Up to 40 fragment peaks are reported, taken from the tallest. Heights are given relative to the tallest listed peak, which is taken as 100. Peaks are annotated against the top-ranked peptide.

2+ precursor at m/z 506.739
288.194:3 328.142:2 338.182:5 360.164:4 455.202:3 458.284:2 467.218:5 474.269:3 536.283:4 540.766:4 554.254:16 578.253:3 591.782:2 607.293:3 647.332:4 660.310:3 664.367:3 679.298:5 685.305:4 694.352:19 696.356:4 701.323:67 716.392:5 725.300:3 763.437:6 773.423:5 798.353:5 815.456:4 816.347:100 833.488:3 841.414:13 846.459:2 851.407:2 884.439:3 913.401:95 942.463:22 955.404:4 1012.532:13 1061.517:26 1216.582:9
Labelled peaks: y2 338.182 | y3 467.218 | y4 554.254 | y5 701.323 | y6 816.347 | y7 913.401
Plausible peptides:
1. VPDFSEYR (99%)
Modified residues: none
Elemental formula: C46H65N11O15
Bonds covered: 6 of 7
Observed mass: 1011.463 Da
Stretches of unproven order: Y7-R8

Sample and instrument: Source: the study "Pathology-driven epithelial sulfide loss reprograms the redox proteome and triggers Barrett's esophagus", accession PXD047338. Species of origin: Homo sapiens. Recorded for this sample: material: esophageal biopsy. Digestion of the proteins employed trypsin. MS instrument: timsTOF Pro 2.